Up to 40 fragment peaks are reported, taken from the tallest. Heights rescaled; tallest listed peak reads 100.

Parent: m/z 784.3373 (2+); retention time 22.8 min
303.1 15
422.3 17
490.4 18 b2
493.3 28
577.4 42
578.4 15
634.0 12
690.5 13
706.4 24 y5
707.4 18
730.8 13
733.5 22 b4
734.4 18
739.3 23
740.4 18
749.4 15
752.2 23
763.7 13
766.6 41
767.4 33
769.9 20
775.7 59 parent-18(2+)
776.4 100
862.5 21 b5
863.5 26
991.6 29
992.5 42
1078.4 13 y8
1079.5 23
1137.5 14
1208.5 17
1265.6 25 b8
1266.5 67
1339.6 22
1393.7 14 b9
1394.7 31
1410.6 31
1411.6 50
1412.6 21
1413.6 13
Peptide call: [+229.1629]-MENEEC[+57.0215]NEQR, probability 90%
PTMs: a TMT 6/10/11-plex tag on the N-terminus and carbamidomethylation on C6 | Elemental formula: C57[13C]4H99N18[15N]O25S2 | Theoretical neutral mass: 1566.6605 Da | Explained intensity: 18% | Cleavages seen: 5 of 9 | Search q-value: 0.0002 | Protein's organism: Homo sapiens

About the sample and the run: This one is from Homo sapiens. Digestion was done with trypsin. Acquisition: CID on Orbitrap Fusion Lumos. The fragment scans are low resolution (about ±0.5 m/z).